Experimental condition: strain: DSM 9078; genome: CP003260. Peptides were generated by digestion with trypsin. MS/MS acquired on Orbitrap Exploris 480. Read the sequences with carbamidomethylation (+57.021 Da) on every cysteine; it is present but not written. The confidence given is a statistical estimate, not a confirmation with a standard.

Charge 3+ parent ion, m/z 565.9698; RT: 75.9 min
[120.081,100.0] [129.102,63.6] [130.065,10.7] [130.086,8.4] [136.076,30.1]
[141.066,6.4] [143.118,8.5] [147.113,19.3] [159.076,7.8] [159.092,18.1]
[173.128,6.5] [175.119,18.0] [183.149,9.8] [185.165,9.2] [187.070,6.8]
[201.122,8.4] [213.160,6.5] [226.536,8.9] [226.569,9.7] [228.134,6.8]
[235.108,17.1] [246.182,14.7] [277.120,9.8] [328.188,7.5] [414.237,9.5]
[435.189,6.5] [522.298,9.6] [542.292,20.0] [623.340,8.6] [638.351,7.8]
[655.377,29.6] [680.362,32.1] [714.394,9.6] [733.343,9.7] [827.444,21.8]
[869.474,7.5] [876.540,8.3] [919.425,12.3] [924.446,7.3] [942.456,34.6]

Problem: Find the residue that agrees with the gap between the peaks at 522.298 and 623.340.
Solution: The difference is 101.042, which corresponds to threonine (T), residue mass 101.048.

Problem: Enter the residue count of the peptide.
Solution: Length: 15 residues.

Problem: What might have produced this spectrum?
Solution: GEKVQLVDFGTFEVK
Probability: 99%

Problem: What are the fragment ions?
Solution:
immonium F: 120.08
y1-18: 129.10
y1-17: 130.09
y1: 147.11
a2: 159.08
internal LV-28: 185.17
b2: 187.07
internal LV: 213.16
internal VQ: 228.13
y2: 246.18
internal FE: 277.12
b6^2: 328.19
b4: 414.24
internal GTFE: 435.19
y4: 522.30
b5: 542.29
y5: 623.34
b6-17: 638.35
b6: 655.38
y6: 680.36
b8: 869.47
y8-18: 924.45
y8: 942.46

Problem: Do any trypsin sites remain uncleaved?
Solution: Yes: after K3 (1 in all).

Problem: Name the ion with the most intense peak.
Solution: At m/z 120.081 the ion is immonium F, which denotes the immonium ion of phenylalanine.

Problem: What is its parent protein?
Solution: Bacterial nucleoid DNA-binding protein (Ferpe_0009, H9U9H9), residues 39 to 53.

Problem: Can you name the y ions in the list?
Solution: y1, y2, y4, y5, y6 and y8.